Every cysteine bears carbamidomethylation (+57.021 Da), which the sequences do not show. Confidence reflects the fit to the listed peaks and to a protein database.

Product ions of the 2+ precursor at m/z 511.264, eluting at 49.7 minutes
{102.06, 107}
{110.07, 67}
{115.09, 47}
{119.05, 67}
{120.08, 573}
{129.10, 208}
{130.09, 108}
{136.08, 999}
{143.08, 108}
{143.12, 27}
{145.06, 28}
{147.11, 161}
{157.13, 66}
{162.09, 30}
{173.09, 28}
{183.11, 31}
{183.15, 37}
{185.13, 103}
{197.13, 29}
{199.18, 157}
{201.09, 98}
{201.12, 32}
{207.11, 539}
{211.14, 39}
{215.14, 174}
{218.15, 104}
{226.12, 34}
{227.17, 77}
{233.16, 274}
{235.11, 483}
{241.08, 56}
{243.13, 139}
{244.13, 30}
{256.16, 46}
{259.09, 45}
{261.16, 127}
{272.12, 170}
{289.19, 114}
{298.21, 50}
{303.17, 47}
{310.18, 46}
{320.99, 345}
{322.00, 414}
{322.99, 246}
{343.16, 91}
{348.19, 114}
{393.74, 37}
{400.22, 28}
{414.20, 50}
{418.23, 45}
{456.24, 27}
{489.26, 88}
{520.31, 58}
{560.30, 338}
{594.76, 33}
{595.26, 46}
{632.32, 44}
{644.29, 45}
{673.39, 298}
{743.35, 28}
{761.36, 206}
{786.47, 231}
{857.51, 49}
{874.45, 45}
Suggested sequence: FLEEEINK
Match confidence: fairly confident
Next best: FLEDEIQK [doubtful]
Source protein: Major antigen (Bma-lfi-1.2, A0A4E9EQ38)
Position in protein: 653-660
Protein's organism: Brugia malayi
Order not fixed by the main ion series: E4-I6
Interpreted peaks under the best match: y1+ 147.11 | y5+ 632.32 | y7+ 874.45 | b2+ 261.16 | b6+ 761.36 | y1-H2O+ 129.10 | y1-NH3+ 130.09 | y2-NH3+ 244.13 | b6-H2O+ 743.35 | a2+ 233.16 | Imm-E 102.06 | Imm-F 120.08
Further peaks fit a co-eluting peptide: YAIIAAEAAK/2 at m/z 510.79, with y2+ 218.15 | b2+ 235.11 | y3+ 289.19 | b3+ 348.19 | y4+ 418.23 | y5+ 489.26 | y6+ 560.30 | y7+ 673.39 | y8+ 786.47 | y9+ 857.51

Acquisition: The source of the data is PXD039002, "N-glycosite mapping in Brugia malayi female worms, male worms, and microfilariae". This one is from Brugia malayi. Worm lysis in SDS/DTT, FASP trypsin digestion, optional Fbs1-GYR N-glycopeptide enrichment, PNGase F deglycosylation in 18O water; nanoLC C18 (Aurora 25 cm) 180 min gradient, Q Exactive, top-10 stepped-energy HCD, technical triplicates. The sample: material: whole worms; time: adult female; treatment: PNGase F deglycosylation in 18O water; extract: total tryptic peptides (no enrichment). enzyme=trypsin. Recorded with HCD fragmentation (instrument: Q Exactive).